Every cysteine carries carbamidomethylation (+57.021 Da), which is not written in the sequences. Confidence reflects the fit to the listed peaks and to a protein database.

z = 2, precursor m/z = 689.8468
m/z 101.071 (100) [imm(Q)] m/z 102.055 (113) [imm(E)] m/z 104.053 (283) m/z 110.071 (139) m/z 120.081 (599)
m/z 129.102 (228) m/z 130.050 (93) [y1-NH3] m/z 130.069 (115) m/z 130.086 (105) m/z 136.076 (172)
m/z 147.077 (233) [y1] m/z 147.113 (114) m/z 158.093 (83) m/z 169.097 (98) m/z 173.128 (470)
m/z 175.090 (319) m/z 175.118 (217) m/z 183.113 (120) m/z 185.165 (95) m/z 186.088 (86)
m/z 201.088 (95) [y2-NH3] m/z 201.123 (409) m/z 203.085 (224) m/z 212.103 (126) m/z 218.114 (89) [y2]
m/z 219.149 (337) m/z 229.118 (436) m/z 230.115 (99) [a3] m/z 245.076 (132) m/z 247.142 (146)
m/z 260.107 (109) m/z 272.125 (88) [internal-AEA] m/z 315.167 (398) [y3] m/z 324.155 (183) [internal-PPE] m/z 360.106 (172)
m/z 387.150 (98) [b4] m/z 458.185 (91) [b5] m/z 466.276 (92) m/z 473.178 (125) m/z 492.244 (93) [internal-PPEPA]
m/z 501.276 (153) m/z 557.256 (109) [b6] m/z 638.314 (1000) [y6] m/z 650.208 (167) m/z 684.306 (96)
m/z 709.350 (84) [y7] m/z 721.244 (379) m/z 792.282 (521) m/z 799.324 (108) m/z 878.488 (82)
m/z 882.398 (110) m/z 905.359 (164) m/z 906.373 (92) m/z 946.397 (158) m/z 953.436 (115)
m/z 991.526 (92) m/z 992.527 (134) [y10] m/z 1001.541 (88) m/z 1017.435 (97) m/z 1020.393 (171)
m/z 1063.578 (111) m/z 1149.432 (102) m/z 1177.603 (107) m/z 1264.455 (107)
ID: ADAEAVLAPPEPAQ
Reliability: secure
Lower-ranked matches: nothing close
Modifications: none
Chemical formula: C60H95N15O22
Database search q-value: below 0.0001
From protein: Immunity-related GTPase family Q protein (IRGQ, Q8WZA9)
Protein positions: 610-623
Protein's organism: Homo sapiens
Residues whose order the peaks leave open: A1-E4, P9-E11
Another precursor seems to contribute: MAGTAFDFENM(+15.99)K [z=2] - y1 147.11, b2 203.09, b3 260.11, y5 684.31, y6 799.32, y7 946.40, y8 1017.44

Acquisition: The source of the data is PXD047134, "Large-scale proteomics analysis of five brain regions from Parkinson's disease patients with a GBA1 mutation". Species of origin: Homo sapiens. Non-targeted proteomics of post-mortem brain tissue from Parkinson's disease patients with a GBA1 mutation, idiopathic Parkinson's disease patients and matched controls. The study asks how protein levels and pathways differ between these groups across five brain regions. The sample: material: brain tissue; clinical group: idiopathic Parkinson's disease. The sample was digested using trypsin. For these measurements the instrument was Q Exactive HF and fragmentation was done by HCD.